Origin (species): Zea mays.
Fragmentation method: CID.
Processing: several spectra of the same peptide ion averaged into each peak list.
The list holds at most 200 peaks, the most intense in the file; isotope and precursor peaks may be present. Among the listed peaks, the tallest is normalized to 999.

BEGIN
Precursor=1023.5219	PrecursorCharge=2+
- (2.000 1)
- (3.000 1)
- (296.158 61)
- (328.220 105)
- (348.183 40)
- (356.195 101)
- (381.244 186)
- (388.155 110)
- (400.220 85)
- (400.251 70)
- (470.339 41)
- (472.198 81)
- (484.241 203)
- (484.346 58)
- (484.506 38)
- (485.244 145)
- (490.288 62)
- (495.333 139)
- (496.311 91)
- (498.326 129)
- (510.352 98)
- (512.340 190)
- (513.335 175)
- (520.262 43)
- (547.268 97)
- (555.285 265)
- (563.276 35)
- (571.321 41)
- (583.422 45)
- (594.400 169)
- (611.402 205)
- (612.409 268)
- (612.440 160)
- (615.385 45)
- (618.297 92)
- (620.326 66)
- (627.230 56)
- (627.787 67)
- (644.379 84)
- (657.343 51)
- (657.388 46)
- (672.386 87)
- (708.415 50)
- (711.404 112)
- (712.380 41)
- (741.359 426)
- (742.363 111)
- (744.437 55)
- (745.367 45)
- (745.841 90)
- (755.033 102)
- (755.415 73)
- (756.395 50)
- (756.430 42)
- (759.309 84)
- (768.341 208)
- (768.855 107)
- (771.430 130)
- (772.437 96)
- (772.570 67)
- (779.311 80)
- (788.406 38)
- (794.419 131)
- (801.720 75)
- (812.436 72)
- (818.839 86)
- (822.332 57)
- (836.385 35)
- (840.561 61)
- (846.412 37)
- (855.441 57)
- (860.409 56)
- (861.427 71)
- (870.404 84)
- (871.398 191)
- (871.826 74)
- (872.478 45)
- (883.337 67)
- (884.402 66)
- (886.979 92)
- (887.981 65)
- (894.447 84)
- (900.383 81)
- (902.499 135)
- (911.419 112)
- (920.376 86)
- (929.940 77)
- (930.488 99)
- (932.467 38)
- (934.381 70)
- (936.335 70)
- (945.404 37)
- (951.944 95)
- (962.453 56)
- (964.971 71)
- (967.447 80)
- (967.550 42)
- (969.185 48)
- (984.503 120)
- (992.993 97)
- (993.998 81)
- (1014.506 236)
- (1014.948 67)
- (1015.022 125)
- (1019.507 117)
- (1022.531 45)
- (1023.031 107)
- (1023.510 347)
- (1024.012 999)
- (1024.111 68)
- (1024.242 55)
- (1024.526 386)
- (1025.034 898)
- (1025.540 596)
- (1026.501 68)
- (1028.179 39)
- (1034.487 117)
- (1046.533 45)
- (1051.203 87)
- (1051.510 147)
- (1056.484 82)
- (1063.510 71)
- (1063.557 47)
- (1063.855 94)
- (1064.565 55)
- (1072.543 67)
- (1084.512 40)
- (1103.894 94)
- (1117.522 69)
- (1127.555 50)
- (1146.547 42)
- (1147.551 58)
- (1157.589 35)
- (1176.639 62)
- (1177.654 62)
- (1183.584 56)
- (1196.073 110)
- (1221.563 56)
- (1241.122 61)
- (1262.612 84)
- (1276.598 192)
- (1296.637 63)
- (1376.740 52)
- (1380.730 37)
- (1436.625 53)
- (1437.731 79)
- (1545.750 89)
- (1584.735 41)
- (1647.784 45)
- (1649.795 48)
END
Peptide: LLTALVC[+57.0215]EYLEWAQLSH
Probability: 99%
Close rivals: nothing close
Matched intensity: 22%
Bond coverage: 12 of 16
Residues whose order the peaks leave open: L1-T3, L15-H17
Peak labels: 356.195 is y3 | 484.241 is y4 | 555.285 is y5 | 741.359 is y6 | 870.404 is y7 | 1146.547 is y9 | 1647.784 is y13 | 328.220 is b3 | 512.340 is b5 | 611.402 is b6 | 771.430 is b7 | 1063.510 is b9 | 1176.639 is b10 | 759.309 is y12-NH3++ | 381.244 is b4-H2O | 484.346 is a5 | 1014.506 is prec-H2O++ | 1015.022 is prec-NH3++ | 1023.510 is prec++ | 400.220 is internal AQLS | 742.363 is y6 isotope | 772.437 is b7 isotope | 1147.551 is y9 isotope | 1177.654 is b10 isotope